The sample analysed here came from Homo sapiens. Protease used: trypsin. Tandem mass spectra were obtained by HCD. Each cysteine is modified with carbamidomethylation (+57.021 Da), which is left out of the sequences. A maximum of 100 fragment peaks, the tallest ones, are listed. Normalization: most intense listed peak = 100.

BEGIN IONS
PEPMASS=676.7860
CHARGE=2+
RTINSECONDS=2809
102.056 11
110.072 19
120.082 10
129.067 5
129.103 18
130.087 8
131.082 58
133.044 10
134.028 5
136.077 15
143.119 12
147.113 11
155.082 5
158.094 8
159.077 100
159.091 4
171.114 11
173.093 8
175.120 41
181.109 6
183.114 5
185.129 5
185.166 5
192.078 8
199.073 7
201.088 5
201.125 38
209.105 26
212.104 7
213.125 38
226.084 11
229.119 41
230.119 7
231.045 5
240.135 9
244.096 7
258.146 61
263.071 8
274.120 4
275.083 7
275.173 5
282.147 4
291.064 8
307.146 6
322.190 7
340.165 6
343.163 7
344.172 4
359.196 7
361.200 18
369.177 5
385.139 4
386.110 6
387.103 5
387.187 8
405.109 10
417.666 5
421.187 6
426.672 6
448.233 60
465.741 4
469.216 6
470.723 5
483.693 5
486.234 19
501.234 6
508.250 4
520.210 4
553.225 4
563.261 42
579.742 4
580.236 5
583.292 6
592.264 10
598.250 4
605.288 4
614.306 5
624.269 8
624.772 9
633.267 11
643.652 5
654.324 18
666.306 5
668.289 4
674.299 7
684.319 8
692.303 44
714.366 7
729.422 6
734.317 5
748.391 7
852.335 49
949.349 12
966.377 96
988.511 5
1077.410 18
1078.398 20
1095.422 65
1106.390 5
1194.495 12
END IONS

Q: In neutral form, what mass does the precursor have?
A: Evaluating 2 × (m/z − 1.00728) gives 1351.557 Da.

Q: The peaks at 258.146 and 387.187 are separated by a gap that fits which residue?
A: Gap 129.041: glutamate (E), residue mass 129.043.

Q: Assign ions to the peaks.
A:
  102.056 Imm-E
  131.082 a2
  133.044 Imm-C(cam)
  143.119 internal AV-CO
  158.094 y1-NH3
  159.077 b2
  159.091 Imm-W
  171.114 internal AV
  175.120 y1
  201.125 internal VE-CO
  226.084 internal EN-H2O
  229.119 internal VE
  240.135 b3-H2O
  244.096 internal EN
  258.146 b3
  274.120 internal SW
  275.083 internal NC
  343.163 internal VEN
  344.172 y2-NH3
  359.196 a4
  361.200 y2
  369.177 b4-H2O
  387.187 b4
  405.109 internal CQ[Deamidated]D
  417.666 y6-H2O++
  426.672 y6++
  448.233 y3
  483.693 y7++
  501.234 b5
  563.261 y4
  624.269 y10-H2O++
  624.772 y10-H2O++ isotope
  633.267 y10++
  674.299 y5-H2O
  692.303 y5
  852.335 y6
  949.349 y7-NH3
  966.377 y7
  1077.410 y8-H2O
  1078.398 y8-NH3
  1095.422 y8
  1194.495 y9

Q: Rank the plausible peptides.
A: SAVENCQ[Deamidated]DSWR
Posterior probability: 99%
Other candidates: n/a

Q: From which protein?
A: 6-phosphogluconate dehydrogenase, decarboxylating (PGD, P52209), residues 397 to 407.